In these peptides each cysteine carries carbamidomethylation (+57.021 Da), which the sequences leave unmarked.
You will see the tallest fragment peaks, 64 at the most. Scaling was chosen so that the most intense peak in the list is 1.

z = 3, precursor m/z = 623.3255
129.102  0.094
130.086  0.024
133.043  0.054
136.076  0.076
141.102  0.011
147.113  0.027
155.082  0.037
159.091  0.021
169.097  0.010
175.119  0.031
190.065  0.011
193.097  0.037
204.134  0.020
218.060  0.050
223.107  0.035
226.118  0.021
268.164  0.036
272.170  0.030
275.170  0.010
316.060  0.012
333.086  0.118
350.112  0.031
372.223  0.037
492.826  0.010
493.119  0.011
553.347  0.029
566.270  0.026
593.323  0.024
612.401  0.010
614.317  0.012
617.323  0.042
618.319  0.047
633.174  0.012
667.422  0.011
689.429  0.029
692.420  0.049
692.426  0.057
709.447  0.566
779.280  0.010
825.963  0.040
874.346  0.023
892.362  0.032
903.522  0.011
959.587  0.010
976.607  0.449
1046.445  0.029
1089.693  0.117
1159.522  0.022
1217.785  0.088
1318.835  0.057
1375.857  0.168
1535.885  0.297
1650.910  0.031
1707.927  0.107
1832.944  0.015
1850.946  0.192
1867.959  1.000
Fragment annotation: a1 = 133.043, PA-CO internal = 141.102, PG internal = 155.082, PA internal = 169.097, y1 = 175.119, a2 = 190.065, b2 = 218.060, LPG internal = 268.164, y2 = 272.170, b3 = 333.086, b4 = 493.119, y5 = 612.401, parent-H2O+++ = 617.323, b6-H2O = 633.174, y6-NH3 = 692.420, y6 = 709.447, b7 = 779.280, y15++ = 825.963, b8-H2O = 874.346, b8 = 892.362, y9-NH3 = 959.587, y9 = 976.607, b10 = 1046.445, y10 = 1089.693, b11 = 1159.522, y11 = 1217.785, y12 = 1318.835, y13 = 1375.857, y14 = 1535.885, y15 = 1650.910, y16 = 1707.927, parent = 1867.959
Possible sequences:
1) CGDCGTKLPGIPALRPR (near certain)
Elemental formula: C78H134N26O23S2
Bond coverage: 13 of 16
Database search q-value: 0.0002
Taxon: Verticillium dahliae

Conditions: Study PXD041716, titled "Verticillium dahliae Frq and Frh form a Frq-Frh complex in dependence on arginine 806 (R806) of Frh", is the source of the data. Sample: Verticillium dahliae JR2. Sample details: strain: JR2; material: mycelium; medium: simulated xylem medium; time: 2 days; extract: GFP pull-down eluate. Digested with trypsin. Acquired on Q Exactive HF. Fragments with a clear isotope pattern were recalculated as singly charged ions.